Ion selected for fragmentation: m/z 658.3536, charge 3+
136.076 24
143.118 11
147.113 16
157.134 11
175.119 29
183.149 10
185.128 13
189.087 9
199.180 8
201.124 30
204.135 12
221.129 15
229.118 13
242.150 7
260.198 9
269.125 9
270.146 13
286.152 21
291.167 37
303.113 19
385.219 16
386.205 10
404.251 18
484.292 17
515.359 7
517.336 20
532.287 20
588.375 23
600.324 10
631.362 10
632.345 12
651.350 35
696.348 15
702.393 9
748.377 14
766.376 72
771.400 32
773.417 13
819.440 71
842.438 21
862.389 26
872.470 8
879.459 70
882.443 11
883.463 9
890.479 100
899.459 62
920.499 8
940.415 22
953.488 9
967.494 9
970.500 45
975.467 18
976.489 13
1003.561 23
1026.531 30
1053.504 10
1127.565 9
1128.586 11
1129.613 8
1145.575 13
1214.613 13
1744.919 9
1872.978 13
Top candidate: (carb)-NKVVTEGAGALAC(cam)AALLSGK
Estimated confidence: 0.75
Lower-ranked matches: NK(carb)VVTEGAGALAC(cam)AALLSGK - 0.10
Measured neutral mass: 1972.039 Da
Assigned peaks, assuming the first:
y1 147.113
y2 204.135
y3 291.167
y4 404.251
y5 517.336
y6 588.375
y8 819.440
y9 890.479
y10 1003.561
b2 286.152
b3 385.219
b4 484.292
b7 771.400
b7²⁺ 386.205
b8 842.438
b9 899.459
b10 970.500
y9-H2O 872.470
b2-NH3 269.125
int(AL-CO) 157.134
int(AL) 185.128
int(VT) 201.124
int(GAL) 242.150
int(AC(cam)A) 303.113

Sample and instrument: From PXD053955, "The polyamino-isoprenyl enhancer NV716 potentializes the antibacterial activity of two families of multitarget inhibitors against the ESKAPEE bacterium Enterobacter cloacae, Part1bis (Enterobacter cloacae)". The sample material stems from Enterobacter cloacae. Experimental condition: strain: ATCC 23355; material: cell lysate; extract: streptavidin enrichment of click-labelled proteins. Proteolysis: trypsin. The instrument was Q Exactive Plus. Fragment m/z values are singly charged equivalents where a charge could be assigned, and as recorded otherwise.